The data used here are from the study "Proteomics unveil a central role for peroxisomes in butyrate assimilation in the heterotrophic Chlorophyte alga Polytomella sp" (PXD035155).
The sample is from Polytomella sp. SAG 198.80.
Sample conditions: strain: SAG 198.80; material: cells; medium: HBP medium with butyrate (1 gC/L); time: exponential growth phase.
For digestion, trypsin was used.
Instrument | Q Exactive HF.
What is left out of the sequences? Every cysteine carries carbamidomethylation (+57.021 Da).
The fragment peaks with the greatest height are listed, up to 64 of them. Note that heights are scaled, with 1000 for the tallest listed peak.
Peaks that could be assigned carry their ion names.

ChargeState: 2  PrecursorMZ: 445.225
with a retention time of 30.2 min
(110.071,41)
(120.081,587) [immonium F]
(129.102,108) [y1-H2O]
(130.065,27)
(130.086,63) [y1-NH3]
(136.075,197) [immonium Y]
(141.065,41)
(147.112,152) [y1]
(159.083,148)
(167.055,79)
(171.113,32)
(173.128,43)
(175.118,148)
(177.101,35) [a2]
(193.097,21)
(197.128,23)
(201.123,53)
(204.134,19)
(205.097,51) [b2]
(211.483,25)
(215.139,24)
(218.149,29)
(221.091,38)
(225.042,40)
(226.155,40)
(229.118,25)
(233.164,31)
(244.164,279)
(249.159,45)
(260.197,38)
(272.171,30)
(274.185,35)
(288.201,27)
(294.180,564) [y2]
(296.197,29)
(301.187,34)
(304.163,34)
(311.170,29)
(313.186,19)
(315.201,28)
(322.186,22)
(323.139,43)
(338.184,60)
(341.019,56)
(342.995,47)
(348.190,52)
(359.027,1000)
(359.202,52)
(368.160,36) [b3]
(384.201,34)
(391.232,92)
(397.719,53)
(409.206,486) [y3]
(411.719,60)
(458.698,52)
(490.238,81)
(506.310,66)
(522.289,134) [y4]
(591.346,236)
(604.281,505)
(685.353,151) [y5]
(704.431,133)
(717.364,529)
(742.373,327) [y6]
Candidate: FGYIN(+0.98)FK
Est. probability: 99%
Lower-ranked matches: none
Modifications: deamidation on N5 | Elemental formula: C45H60N8O11 | Theoretical neutral mass: 888.4382 Da | Backbone bonds with an ion: 6 of 6 | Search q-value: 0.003 | Measured neutral mass: 888.435 Da | Order not shown by the fragments: none